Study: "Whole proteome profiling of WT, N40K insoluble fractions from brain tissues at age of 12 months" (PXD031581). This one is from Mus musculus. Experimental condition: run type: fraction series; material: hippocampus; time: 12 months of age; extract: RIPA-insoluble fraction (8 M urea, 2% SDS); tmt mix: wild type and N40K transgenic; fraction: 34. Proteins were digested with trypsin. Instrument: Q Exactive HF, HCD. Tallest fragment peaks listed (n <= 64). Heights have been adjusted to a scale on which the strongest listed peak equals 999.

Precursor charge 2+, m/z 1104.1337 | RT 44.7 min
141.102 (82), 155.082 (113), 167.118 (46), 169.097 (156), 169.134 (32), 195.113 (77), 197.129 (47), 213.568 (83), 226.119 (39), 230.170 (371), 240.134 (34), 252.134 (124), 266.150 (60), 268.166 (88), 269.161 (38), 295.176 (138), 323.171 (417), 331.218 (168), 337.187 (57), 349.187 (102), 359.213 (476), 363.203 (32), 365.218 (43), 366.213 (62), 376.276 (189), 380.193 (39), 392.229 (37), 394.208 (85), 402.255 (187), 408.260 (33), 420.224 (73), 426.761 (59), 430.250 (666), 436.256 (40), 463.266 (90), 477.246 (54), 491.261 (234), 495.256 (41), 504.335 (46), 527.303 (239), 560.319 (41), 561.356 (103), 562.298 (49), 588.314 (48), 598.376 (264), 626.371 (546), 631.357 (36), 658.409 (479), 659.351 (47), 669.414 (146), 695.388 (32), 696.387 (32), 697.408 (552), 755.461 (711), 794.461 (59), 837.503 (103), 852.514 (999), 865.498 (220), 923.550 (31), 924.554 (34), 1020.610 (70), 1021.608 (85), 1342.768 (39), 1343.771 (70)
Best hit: [TMT6plex]-EAPVAPAPGPAPAPPPGQK[TMT6plex]
How sure: almost certain, 99%
Other candidates: none
Chemical formula: C96[13C]8H165N23[15N]2O27 | Calculated monoisotopic mass: 2206.2516 Da | Mass error: +0.6 ppm | Share of listed intensity explained: 90% | Protein match: Protein bassoon (Bsn, O88737) | Measured neutral mass: 2206.253 Da | Order not fixed by the main ion series: P8-A11
Fragment ions: 376.276 is y1 | 504.335 is y2 | 561.356 is y3 | 658.409 is y4 | 755.461 is y5 | 852.514 is y6 | 923.550 is y7 | 1020.610 is y8 | 1342.768 is y12 | 359.213 is b1 | 430.250 is b2 | 527.303 is b3 | 626.371 is b4 | 697.408 is b5 | 794.461 is b6 | 865.498 is b7 | 331.218 is a1 | 402.255 is a2 | 598.376 is a4 | 669.414 is a5 | 837.503 is a7 | 141.102 is internal-AP-CO | 155.082 is internal-PG | 167.118 is internal-PP-CO | 169.097 is internal-AP | 169.134 is internal-PV-CO | 195.113 is internal-PP | 197.129 is internal-PV | 226.119 is internal-APG | 240.134 is internal-APA | 252.134 is internal-PGP | 266.150 is internal-PAP | 268.166 is internal-APV | 323.171 is internal-PAPG | 337.187 is internal-APAP | 349.187 is internal-PPPG | 363.203 is internal-PAPP | 365.218 is internal-PVAP | 380.193 is internal-PPGQ | 420.224 is internal-PAPGP | 436.256 is internal-PVAPA | 477.246 is internal-PPPGQ | 491.261 is internal-PAPGPA | 230.170 is intact tag | 924.554 is y7 iso1 | 1021.608 is y8 iso1